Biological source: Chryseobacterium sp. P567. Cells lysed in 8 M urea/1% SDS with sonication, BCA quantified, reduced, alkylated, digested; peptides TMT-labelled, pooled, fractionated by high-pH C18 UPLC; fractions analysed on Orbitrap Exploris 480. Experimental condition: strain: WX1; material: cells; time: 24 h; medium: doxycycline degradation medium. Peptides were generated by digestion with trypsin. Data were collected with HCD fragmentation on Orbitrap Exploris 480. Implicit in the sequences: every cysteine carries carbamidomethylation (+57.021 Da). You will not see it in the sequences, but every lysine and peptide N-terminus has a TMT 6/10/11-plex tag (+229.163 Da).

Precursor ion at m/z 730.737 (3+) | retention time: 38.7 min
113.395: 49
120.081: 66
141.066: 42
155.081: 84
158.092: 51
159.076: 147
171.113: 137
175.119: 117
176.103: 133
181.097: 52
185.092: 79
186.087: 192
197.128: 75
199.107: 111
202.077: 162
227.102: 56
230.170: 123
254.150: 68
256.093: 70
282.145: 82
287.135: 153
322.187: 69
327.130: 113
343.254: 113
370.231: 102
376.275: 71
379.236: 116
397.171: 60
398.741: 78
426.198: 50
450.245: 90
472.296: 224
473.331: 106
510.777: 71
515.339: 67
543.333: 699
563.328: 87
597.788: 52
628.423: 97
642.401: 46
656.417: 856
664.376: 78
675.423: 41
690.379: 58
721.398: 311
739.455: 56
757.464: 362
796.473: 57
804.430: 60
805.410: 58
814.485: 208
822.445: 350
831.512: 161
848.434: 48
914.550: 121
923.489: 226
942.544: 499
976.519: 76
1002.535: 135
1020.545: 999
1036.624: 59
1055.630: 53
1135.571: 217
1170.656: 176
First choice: IEAITGQIDPTTGTIQFR, probability 99%
Chemical formula: C94[13C]4H161N24[15N]O31
Backbone bonds with an ion: 17 of 17
Precursor neutral mass: 2189.189 Da
Annotated peaks:
  120.081 F immonium
  141.066 int. TG-H2O
  158.092 y1-NH3
  159.076 int. TG
  171.113 int. PT-CO
  175.119 y1
  181.097 int. PT-H2O
  186.087 int. GQ
  199.107 int. PT
  230.170 intact tag
  287.135 int. TGQ
  322.187 y2
  343.254 b1
  450.245 y3
  472.296 b2
  510.777 y9^2
  515.339 a3
  543.333 b3
  563.328 y4
  628.423 a4
  656.417 b4
  664.376 y5
  721.398 y6
  739.455 b5-H2O
  757.464 b5
  796.473 b6-H2O
  804.430 y7-H2O
  814.485 b6
  822.445 y7
  914.550 a7
  923.489 y8
  942.544 b7
  1002.535 y9-H2O
  1020.545 y9
  1055.630 b8
  1135.571 y10
  1170.656 b9